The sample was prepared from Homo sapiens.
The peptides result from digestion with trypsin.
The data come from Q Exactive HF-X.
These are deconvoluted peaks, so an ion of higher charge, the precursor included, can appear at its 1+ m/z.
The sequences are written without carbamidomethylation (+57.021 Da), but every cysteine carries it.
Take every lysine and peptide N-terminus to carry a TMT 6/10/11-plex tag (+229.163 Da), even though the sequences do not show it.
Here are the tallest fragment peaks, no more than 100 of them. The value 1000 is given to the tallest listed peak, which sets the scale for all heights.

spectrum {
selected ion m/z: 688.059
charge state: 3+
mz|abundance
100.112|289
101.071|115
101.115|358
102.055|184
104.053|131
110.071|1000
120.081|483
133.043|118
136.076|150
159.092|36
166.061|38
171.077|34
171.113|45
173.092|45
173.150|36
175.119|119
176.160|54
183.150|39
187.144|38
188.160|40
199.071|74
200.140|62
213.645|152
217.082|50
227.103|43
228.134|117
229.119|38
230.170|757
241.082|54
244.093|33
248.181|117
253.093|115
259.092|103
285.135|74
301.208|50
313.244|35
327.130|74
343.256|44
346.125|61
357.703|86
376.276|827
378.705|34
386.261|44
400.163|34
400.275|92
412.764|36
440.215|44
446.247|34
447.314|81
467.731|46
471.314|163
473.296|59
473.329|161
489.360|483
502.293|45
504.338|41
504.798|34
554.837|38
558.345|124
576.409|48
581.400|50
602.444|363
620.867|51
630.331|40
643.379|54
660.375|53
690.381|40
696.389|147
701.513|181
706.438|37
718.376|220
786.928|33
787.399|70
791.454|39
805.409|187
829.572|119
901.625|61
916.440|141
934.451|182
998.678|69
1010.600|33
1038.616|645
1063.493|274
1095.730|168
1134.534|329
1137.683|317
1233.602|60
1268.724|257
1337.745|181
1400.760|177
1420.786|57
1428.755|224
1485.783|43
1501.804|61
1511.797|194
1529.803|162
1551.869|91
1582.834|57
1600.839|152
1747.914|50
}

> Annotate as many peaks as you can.
y1 +K 376.276
y2 +L 489.360
y3 +L 602.444
y4 +V 701.513
y5 +Q 829.572
b1 +A 301.208
b2 +V 400.275
b3 +A 471.314
b4 +S 558.345
b5 +C 718.376
b6 +S 805.409
b7 +E 934.451
b8 +E 1063.493
b9 +A 1134.534
b10 +V 1233.602
y9-NH3²⁺ 620.867
b6-H2O 787.399
b7-H2O 916.440
a5 690.381
internal SEE 346.125
Imm-Q 101.071
Imm-E 102.055
Imm-C(cam) 133.043
whole tag 230.170

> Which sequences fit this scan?
AVASCSEEAVQVLLK, probability 99%

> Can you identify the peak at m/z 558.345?
m/z 558.345: b4, the first 4 residues (AVAS), charge 1+.

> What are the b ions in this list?
b1, b2, b3, b4, b5, b6, b7, b8, b9 and b10.